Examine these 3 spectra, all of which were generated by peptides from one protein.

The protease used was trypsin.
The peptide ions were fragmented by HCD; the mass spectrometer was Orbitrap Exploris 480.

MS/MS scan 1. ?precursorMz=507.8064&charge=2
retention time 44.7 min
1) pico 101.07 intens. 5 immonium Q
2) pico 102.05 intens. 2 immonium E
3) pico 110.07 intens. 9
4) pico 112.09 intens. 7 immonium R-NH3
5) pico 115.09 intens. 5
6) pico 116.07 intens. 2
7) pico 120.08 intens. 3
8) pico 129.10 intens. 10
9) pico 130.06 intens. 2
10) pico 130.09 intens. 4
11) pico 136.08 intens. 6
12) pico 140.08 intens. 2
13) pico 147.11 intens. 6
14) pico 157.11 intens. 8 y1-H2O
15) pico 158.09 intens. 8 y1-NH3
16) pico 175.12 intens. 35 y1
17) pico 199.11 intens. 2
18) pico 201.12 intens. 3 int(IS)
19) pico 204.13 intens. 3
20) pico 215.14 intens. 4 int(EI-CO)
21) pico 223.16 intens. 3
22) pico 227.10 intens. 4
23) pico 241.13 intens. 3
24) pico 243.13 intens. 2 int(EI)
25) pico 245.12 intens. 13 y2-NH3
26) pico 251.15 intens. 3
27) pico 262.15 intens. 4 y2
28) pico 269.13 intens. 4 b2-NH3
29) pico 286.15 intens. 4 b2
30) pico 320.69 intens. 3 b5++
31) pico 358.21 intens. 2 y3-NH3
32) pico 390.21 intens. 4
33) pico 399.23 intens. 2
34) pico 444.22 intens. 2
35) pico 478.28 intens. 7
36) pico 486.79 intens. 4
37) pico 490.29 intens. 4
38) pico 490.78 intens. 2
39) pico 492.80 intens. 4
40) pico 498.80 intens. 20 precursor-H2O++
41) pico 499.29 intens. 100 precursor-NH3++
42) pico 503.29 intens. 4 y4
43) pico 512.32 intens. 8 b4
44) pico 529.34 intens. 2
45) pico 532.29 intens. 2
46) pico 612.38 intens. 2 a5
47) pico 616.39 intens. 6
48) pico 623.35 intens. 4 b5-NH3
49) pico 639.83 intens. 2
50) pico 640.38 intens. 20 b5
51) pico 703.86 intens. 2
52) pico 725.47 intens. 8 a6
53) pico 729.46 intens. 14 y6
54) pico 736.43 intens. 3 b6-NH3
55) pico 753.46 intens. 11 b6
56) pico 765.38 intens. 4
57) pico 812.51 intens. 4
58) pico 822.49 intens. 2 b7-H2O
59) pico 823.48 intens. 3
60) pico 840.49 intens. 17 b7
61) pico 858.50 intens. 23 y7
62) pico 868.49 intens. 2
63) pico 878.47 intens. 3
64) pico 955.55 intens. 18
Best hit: REILQISR, 99%

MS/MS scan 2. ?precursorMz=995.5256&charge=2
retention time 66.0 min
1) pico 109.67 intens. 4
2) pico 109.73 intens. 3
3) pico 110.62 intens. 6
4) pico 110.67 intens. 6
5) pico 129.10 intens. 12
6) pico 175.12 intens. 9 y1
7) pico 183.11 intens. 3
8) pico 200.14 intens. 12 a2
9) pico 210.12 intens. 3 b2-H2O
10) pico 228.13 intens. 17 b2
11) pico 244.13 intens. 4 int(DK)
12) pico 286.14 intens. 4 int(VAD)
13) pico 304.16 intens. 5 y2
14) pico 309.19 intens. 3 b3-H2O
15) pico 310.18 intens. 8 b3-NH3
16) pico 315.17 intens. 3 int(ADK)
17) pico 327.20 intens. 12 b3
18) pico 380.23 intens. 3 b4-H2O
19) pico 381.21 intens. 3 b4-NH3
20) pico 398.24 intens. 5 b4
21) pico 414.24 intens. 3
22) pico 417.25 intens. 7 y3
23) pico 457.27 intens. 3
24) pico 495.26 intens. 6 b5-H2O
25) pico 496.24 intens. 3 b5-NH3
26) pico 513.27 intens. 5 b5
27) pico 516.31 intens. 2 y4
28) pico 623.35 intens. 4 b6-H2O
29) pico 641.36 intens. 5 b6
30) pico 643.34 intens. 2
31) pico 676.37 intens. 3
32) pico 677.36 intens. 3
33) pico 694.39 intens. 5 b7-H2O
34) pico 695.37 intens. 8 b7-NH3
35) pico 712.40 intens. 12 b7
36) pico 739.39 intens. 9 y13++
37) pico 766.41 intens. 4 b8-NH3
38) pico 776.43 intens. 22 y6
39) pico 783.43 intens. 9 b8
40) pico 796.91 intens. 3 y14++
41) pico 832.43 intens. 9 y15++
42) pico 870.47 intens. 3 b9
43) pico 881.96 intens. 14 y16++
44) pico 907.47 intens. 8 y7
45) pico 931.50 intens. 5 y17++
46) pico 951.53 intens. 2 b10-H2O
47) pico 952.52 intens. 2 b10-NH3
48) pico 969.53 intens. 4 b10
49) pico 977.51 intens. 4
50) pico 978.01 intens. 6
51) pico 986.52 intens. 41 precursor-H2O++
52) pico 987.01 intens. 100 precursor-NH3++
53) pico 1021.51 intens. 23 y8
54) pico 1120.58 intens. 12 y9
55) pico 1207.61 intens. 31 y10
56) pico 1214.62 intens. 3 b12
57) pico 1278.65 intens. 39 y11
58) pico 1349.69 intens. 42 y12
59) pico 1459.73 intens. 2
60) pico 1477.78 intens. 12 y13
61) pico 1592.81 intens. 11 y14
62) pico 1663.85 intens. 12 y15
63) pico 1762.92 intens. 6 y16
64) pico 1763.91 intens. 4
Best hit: QVVADKAASVNMPYVIER, 99%

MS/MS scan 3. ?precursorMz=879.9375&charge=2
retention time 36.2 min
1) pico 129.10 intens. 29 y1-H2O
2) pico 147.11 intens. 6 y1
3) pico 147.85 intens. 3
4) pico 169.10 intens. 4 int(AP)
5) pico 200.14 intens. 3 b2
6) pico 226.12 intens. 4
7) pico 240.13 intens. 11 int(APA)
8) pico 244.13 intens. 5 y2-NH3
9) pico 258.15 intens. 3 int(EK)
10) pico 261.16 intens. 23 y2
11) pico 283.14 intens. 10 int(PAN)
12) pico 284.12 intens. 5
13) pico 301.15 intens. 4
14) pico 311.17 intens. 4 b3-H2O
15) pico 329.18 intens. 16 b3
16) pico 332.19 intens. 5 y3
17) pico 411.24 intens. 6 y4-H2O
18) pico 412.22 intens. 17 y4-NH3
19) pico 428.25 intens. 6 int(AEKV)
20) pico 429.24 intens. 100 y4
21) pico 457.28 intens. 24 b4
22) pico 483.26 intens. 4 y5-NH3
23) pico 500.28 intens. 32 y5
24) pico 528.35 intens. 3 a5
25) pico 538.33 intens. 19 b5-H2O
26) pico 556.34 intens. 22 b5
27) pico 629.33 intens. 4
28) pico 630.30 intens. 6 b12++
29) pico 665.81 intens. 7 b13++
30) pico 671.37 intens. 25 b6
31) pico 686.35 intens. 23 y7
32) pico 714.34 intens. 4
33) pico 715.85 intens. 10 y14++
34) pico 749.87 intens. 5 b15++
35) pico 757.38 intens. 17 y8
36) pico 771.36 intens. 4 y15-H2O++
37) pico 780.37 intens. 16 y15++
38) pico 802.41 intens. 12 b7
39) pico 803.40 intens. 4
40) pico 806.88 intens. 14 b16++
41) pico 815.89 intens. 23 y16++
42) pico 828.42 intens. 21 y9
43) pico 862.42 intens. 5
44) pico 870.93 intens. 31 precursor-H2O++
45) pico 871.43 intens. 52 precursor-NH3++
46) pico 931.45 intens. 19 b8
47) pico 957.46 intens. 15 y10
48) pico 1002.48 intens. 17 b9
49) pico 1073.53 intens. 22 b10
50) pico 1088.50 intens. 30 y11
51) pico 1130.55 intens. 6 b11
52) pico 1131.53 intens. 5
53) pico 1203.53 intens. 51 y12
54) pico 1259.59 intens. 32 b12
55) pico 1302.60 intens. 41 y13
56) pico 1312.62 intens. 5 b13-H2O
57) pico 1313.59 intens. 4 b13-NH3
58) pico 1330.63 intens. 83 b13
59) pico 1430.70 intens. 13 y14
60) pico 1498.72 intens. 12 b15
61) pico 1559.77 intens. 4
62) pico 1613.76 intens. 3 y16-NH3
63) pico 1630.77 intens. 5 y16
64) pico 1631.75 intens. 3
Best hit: KAEKVDMEAAGEAPANK, 99%

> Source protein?
Small ribosomal subunit protein uS2 (rpsB, A0AB37MFR7, Bacteroides intestinalis).

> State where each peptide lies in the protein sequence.
QVVADKAASVNMPYVIER (78-95), REILQISR (132-139), KAEKVDMEAAGEAPANK (229-245).

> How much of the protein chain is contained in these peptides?
They cover 15% of the protein, 43 of its 278 residues.